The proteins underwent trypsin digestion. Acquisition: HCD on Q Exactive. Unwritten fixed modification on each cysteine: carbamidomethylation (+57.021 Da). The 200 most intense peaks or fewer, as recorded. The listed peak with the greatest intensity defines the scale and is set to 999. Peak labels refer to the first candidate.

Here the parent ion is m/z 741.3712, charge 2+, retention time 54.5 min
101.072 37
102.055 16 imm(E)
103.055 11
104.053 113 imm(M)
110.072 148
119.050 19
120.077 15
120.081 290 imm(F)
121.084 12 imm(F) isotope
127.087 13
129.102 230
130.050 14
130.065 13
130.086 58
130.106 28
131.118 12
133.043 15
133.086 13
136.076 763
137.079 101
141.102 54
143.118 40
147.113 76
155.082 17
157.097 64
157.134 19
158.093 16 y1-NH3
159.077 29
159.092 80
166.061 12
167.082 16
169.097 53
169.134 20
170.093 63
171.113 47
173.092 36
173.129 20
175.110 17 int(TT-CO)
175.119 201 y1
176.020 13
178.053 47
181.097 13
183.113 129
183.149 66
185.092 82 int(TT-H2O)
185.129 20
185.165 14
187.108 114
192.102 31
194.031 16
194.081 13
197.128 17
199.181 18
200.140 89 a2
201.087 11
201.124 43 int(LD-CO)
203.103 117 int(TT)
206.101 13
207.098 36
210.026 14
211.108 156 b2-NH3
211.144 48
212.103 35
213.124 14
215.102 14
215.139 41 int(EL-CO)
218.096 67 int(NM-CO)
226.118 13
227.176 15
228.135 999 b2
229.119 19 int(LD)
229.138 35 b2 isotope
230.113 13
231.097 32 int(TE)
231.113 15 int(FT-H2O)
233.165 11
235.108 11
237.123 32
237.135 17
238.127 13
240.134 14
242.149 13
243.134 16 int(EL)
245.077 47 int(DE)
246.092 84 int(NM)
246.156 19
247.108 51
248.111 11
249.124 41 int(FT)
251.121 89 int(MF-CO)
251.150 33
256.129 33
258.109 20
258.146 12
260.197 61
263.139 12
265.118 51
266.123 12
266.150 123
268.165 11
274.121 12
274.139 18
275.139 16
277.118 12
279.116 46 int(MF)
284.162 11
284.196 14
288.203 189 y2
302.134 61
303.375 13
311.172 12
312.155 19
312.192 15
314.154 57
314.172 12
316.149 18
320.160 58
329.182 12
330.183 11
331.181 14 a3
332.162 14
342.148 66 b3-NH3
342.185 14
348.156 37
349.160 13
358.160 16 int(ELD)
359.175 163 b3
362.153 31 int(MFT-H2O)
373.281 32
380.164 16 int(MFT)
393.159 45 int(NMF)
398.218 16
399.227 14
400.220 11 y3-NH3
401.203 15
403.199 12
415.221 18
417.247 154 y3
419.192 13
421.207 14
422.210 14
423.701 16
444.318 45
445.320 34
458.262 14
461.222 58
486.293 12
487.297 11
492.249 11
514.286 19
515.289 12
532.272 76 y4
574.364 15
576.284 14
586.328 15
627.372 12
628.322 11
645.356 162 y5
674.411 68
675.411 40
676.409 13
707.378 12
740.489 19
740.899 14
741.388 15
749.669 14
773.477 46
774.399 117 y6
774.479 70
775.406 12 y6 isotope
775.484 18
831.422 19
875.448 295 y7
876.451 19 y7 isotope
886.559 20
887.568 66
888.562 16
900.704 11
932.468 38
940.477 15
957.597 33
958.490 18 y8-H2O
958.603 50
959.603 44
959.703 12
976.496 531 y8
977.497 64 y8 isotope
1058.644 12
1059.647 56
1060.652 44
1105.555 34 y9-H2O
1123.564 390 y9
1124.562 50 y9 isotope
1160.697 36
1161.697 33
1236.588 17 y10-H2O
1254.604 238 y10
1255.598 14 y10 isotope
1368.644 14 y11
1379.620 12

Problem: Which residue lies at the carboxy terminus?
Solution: Arginine, symbol R.

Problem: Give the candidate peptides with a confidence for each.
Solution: LNMFTTELDELR (confidence 0.99)
Probably co-isolated: GVYTTALVTEALLK/2 at m/z 739.93, with y1 147.113, b2 157.097, y2 260.197, b3 320.160, y3 373.281, b4 421.207, y4 444.318, y6 674.411, y7 773.477, y8 886.559, y9 957.597, y10 1058.644